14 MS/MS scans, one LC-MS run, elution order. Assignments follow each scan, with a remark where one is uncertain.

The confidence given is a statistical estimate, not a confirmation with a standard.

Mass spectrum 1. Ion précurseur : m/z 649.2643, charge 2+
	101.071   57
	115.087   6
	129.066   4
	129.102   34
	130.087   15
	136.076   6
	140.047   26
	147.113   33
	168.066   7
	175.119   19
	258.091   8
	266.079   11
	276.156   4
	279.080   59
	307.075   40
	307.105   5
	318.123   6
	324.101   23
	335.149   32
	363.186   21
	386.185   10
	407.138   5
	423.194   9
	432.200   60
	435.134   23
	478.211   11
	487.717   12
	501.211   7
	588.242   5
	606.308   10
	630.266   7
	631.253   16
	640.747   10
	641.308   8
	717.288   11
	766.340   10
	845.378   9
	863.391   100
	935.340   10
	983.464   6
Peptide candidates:
1. C(cam)YQ(-nh3)PC(cam)KDSEK	75%
2. something unlisted	25%
Precursor neutral mass: 1296.514 Da
Fragment annotation: 129.102: y1-H2O | 130.087: y1-NH3 | 136.076: Imm-Y | 147.113: y1 | 258.091: int. PC(cam) | 276.156: y2 | 324.101: b2 | 363.186: y3 | 386.185: int. PC(cam)K | 407.138: a3 | 423.194: y7-H2O 2+ | 432.200: y7 2+ | 435.134: b3 | 478.211: y4 | 487.717: y8 2+ | 501.211: int. PC(cam)KD | 588.242: int. PC(cam)KDS | 606.308: y5 | 640.747: prec-NH3 2+ | 717.288: int. PC(cam)KDSE | 766.340: y6 | 845.378: y7-H2O | 863.391: y7 | 935.340: b7

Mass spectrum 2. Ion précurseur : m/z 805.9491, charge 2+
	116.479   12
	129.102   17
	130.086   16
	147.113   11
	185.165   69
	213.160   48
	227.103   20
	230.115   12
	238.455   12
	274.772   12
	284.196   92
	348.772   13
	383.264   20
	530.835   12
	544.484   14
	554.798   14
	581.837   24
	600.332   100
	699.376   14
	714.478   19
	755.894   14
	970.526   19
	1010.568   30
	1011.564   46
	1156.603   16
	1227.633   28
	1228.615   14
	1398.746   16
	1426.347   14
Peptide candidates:
1. VIAVAADVRDPEQVK with an M+1 precursor	99%
Cleavages seen: 7 of 14
Precursor neutral mass: 1609.884 Da (M+1 peak)
Fragment annotation: 129.102: y1-H2O | 130.086: y1-NH3 | 147.113: y1 | 185.165: a2 | 213.160: b2 | 227.103: int. PE | 284.196: b3 | 383.264: b4 | 600.332: y5 | 699.376: y13 2+ | 970.526: y8 | 1010.568: b10 | 1011.564: b10 isotope | 1156.603: y10 | 1227.633: y11

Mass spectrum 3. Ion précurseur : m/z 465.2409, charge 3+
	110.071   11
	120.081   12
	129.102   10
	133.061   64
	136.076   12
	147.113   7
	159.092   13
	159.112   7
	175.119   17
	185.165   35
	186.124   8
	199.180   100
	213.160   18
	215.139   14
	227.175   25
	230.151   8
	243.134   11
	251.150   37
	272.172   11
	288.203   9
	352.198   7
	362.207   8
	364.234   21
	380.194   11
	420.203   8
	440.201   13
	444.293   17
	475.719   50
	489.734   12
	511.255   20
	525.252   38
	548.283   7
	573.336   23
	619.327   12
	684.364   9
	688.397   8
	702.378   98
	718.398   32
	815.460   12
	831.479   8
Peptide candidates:
1. APTFHHMQVLVN	65%
2. something unlisted	35%
Precursor neutral mass: 1392.701 Da
Fragment annotation: 110.071: Imm-H | 120.081: Imm-F | 133.061: y1 | 475.719: b8 2+ | 525.252: b9 2+

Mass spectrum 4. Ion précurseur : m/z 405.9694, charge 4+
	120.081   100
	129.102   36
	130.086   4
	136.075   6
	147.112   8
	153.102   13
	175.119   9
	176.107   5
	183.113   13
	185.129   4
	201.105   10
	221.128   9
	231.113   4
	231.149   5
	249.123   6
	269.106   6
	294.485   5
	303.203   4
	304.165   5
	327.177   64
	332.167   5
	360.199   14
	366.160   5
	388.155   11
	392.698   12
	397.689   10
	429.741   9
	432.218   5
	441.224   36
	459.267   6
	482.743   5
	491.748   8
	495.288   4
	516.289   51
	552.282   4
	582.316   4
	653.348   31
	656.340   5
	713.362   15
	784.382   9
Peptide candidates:
1. IKFTFTPMHGVGQR with an M+2 precursor	99%
Cleavages seen: 8 of 13
Precursor neutral mass: 1619.848 Da (M+2 peak)
Fragment annotation: 120.081: Imm-F | 175.119: y1 | 221.128: int. FT-CO | 231.113: int. FT-H2O | 249.123: int. FT | 269.106: int. MH | 294.485: y8 3+ | 327.177: y6 2+ | 360.199: y3 | 366.160: int. PMH | 392.698: y7 2+ | 441.224: y8 2+ | 459.267: y4 | 482.743: y9-H2O 2+ | 491.748: y9 2+ | 516.289: y5 | 653.348: y6 | 784.382: y7

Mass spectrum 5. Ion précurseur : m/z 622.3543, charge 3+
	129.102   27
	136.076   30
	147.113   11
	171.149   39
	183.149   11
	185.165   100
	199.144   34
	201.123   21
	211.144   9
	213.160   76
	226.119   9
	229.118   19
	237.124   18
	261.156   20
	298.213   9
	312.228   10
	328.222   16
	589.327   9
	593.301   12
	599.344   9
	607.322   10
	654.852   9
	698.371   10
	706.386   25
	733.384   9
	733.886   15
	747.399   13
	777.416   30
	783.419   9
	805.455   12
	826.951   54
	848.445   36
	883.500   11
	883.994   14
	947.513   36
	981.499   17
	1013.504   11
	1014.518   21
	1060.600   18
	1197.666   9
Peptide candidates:
1. VLVVEQHLVTGTNTLNK	75%
2. something unlisted	25%
Precursor neutral mass: 1864.041 Da
Fragment annotation: 129.102: y1-H2O | 147.113: y1 | 171.149: int. VV-CO | 185.165: a2 | 199.144: int. VV | 201.123: int. VT | 213.160: b2 | 229.118: int. VE | 261.156: y2 | 312.228: b3 | 589.327: y5 | 654.852: y12-NH3 2+ | 747.399: y7 | 777.416: y14 2+ | 805.455: b7 | 826.951: y15 2+ | 848.445: y8 | 883.500: y16 2+ | 947.513: y9 | 1060.600: y10 | 1197.666: y11

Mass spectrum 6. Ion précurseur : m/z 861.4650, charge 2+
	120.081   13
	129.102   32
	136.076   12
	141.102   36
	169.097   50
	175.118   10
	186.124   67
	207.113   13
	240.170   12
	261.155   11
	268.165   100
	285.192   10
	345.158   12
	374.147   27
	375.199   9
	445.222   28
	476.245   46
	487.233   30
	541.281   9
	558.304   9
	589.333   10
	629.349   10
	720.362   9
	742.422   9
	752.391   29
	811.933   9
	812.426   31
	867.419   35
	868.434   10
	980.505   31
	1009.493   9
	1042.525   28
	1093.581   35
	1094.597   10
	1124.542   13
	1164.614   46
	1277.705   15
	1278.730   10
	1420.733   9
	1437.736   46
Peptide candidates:
1. VK(cam)C(cam)LALLDYLTNNK	70%
2. (cam)-VKC(cam)LALLDYLTNNK	5%
3. something unlisted	25%
The peaks do not settle the modification site.
Precursor neutral mass: 1720.915 Da
Fragment annotation (best match): 129.102: y1-H2O | 136.076: Imm-Y | 261.155: y2 | 268.165: b2-NH3 | 285.192: b2 | 345.158: int. C(cam)LA | 375.199: y3 | 445.222: b3 | 476.245: y4 | 541.281: b4-NH3 | 558.304: b4 | 589.333: y5 | 629.349: b5 | 742.422: b6 | 752.391: y6 | 811.933: y13 2+ | 867.419: y7 | 980.505: y8 | 1093.581: y9 | 1164.614: y10 | 1277.705: y11 | 1437.736: y12

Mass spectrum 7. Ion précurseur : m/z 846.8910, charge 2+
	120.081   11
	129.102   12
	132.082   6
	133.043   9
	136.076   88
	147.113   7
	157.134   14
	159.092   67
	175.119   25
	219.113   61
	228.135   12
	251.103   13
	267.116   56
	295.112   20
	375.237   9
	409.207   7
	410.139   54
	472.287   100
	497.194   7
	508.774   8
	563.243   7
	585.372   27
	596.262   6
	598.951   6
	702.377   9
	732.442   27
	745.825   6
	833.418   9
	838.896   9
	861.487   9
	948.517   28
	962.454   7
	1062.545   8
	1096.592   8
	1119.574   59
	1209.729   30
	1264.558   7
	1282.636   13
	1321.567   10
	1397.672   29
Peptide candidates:
1. YMDYGNSEFLPLSR with an M+1 precursor	99%
Cleavages seen: 11 of 13
Precursor neutral mass: 1691.767 Da (M+1 peak)
Fragment annotation: 120.081: Imm-F | 136.076: Imm-Y | 175.119: y1 | 267.116: a2 | 295.112: b2 | 375.237: y3 | 410.139: b3 | 472.287: y4 | 585.372: y5 | 732.442: y6 | 861.487: y7 | 948.517: y8 | 1062.545: y9 | 1119.574: y10 | 1282.636: y11 | 1397.672: y12

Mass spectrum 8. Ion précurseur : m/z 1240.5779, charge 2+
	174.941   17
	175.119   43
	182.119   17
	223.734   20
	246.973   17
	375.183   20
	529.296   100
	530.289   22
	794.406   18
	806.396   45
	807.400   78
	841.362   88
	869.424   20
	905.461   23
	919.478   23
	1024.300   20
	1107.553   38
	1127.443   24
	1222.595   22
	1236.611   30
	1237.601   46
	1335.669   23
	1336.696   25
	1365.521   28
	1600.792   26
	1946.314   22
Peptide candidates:
1. AVDEDGYEYTVESTIGGYGPVEK with an M+2 precursor	90%
Cleavages seen: 6 of 22
Precursor neutral mass: 2479.141 Da (M+2 peak)
Fragment annotation: 529.296: y5 | 806.396: y8 | 807.400: y8 isotope | 919.478: y9 | 1107.553: y11 | 1236.611: y12 | 1335.669: y13

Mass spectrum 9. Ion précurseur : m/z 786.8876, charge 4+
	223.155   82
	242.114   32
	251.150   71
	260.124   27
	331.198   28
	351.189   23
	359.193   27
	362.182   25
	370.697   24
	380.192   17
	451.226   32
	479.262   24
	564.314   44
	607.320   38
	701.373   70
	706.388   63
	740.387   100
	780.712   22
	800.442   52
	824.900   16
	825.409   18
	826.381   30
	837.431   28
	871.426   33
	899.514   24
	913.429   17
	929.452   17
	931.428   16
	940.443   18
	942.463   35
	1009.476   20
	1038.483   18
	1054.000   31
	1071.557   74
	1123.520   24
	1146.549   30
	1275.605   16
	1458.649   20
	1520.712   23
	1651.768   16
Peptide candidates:
1. TTGVVLDAGDGVSHSVPIYEGFAMPHSIMR with an M+1 precursor	90%
Cleavages seen: 9 of 29
Precursor neutral mass: 3143.521 Da (M+1 peak)
Fragment annotation: 242.114: b3-H2O | 260.124: b3 | 331.198: a4 | 359.193: b4 | 362.182: y6-NH3 2+ | 370.697: y6 2+ | 740.387: y6 | 824.900: y14 2+ | 825.409: y14 2+ isotope | 871.426: y7 | 929.452: b10 | 942.463: y8 | 1146.549: y10 | 1275.605: y11

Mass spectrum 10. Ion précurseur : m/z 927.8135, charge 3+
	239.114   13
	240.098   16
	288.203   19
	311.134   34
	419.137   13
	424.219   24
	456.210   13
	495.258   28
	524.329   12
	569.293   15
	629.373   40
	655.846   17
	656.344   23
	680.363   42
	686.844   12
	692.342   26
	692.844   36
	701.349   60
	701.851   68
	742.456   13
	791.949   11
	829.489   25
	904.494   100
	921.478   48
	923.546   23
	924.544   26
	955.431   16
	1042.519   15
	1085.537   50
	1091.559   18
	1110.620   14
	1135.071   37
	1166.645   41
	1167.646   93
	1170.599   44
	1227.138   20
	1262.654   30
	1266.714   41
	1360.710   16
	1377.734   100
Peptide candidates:
1. QQALAVSC(cam)DPEHRFELAIQLGELR with an M+1 precursor	90%
Cleavages seen: 7 of 23
Precursor neutral mass: 2780.419 Da (M+1 peak)
Fragment annotation: 239.114: b2-H2O | 240.098: b2-NH3 | 288.203: y2 | 311.134: b3-NH3 | 424.219: b4-NH3 | 495.258: b5-NH3 | 904.494: y15 2+ | 921.478: prec-H2O 3+ | 955.431: b9-H2O | 1085.537: y18 2+ | 1135.071: y19 2+ | 1170.599: y20 2+ | 1227.138: y21 2+ | 1262.654: y22 2+

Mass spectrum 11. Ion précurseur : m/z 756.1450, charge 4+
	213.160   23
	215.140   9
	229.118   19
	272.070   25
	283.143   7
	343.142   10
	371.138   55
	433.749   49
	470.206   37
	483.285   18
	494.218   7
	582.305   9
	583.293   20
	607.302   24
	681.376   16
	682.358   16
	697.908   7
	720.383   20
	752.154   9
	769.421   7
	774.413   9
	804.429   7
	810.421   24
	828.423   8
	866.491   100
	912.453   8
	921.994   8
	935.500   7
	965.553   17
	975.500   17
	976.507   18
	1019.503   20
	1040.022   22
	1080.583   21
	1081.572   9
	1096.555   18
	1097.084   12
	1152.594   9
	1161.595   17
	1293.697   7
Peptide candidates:
1. QC(cam)VVLVELEDLNGKENVDVPC(cam)HVLIK with an M+2 precursor	90%
Cleavages seen: 9 of 25
Precursor neutral mass: 3020.551 Da (M+2 peak)
Fragment annotation: 213.160: int. VL | 229.118: int. VE | 272.070: b2-NH3 | 371.138: b3-NH3 | 433.749: y7 2+ | 470.206: b4-NH3 | 483.285: y8 2+ | 494.218: int. VPC(cam)H | 582.305: b5-H2O | 583.293: b5-NH3 | 607.302: int. PC(cam)HVL | 681.376: b6-H2O | 682.358: b6-NH3 | 720.383: int. PC(cam)HVLI | 774.413: y20 3+ | 804.429: y14 2+ | 810.421: b7-H2O | 828.423: b7 | 866.491: y7 | 912.453: b16-NH3 2+ | 965.553: y8 | 975.500: y17 2+ | 1019.503: b18-NH3 2+ | 1040.022: y18 2+ | 1080.583: y9 | 1096.555: y19 2+ | 1152.594: y20-NH3 2+ | 1293.697: y11

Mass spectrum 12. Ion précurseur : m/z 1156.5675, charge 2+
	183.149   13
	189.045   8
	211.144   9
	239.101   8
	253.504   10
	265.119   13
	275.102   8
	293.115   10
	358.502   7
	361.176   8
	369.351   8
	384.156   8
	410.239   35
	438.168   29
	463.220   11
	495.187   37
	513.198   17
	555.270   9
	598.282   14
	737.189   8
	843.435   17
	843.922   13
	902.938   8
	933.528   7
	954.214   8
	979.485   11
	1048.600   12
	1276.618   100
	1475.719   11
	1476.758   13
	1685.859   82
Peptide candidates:
1. EYYGIPIAQPSNPVEVMFEK with an M+1 precursor	90%
Cleavages seen: 5 of 19
Precursor neutral mass: 2311.120 Da (M+1 peak)
Fragment annotation: 183.149: int. IP-CO | 211.144: int. IP | 265.119: a2 | 275.102: b2-H2O | 293.115: b2 | 384.156: int. YYG | 410.239: int. PIAQ | 438.168: b3-H2O | 495.187: b4-H2O | 513.198: b4 | 843.435: y15 2+ | 1276.618: y11 | 1475.719: y13 | 1685.859: y15

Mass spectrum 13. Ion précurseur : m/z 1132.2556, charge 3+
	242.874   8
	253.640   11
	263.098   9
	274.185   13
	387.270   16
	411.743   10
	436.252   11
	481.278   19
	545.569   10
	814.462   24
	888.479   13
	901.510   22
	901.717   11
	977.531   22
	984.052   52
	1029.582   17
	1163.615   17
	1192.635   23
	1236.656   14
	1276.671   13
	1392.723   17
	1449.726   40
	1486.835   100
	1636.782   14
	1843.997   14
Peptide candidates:
1. VKDFILGDPTLSVMELWGAEYQESNALLVR with an M+1 precursor	90%
Cleavages seen: 8 of 29
Precursor neutral mass: 3393.745 Da (M+1 peak)
Fragment annotation: 274.185: y2 | 387.270: y3 | 888.479: b8 | 901.510: y8 | 1029.582: y9 | 1192.635: y10 | 1392.723: y12 | 1449.726: y13

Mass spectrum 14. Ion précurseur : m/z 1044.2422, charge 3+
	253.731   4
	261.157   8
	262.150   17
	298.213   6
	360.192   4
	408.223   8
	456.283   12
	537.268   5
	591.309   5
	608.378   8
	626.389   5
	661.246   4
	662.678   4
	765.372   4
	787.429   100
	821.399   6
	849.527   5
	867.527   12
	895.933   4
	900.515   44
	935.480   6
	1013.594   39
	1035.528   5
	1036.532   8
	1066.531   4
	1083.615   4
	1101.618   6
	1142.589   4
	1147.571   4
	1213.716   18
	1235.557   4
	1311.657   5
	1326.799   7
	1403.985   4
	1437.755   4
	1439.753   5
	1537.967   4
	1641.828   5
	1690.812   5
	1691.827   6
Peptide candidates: none found
Precursor neutral mass: 3129.705 Da

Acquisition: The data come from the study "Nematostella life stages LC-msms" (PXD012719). The sample comes from Nematostella vectensis. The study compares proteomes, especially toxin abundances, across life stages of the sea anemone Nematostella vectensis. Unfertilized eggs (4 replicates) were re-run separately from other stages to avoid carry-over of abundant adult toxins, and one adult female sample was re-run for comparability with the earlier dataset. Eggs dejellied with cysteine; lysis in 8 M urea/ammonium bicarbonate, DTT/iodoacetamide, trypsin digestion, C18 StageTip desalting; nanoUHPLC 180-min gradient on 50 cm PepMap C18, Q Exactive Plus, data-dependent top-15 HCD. Digestion: trypsin. Method used for fragmentation: HCD.